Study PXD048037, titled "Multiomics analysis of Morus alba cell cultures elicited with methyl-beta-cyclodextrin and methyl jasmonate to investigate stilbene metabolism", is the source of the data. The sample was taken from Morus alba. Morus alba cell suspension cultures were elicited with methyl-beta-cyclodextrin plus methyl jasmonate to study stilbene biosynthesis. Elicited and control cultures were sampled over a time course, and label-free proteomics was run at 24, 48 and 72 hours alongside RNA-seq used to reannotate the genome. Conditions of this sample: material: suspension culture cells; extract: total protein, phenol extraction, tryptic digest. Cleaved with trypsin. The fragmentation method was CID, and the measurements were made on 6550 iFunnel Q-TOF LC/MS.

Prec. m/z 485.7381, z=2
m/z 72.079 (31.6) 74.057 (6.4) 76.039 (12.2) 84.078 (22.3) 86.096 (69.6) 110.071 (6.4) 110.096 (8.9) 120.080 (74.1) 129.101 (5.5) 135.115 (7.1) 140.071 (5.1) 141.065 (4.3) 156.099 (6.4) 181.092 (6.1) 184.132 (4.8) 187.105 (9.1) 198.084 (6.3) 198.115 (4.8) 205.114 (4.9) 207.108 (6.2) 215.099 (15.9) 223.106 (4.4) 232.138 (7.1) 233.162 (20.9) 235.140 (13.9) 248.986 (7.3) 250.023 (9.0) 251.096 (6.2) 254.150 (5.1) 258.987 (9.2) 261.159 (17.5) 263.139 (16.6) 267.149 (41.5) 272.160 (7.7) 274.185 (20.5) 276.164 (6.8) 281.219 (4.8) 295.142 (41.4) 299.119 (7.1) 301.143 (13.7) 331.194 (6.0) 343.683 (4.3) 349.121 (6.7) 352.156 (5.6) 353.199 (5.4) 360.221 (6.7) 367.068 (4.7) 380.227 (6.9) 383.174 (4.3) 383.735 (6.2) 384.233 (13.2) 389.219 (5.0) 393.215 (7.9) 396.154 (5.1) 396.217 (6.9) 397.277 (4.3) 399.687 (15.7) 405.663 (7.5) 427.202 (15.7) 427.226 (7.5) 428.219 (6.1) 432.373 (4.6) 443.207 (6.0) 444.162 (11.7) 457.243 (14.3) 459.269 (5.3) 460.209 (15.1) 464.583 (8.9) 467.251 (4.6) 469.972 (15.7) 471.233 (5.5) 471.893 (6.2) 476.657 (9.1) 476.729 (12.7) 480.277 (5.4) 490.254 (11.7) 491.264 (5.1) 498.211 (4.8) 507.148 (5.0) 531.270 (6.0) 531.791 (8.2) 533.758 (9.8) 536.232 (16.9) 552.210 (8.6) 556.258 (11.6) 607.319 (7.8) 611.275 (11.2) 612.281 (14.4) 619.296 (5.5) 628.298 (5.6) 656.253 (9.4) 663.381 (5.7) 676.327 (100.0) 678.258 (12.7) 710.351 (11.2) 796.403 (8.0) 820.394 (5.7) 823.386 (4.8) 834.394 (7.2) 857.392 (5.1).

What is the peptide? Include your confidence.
{"FFGETDVR": "confident, 99%"}

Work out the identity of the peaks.
mz,ion
676.327,y6
120.080,imm(F)
267.149,a2
295.142,b2
72.079,imm(V)
274.185,y2
301.143,y5-H2O++
476.729,parent-H2O++
490.254,y4
352.156,b3
619.296,y5
389.219,y3
823.386,y7

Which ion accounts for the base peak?
What appears at m/z 676.327 is y6, namely the last 6 residues (GETDVR), charge 1+.

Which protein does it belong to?
Nucleoporin autopeptidase (L484_011825, W9SV07, Morus notabilis), residues 897 to 904.

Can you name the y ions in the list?
y2, y3, y4, y5, y6 and y7.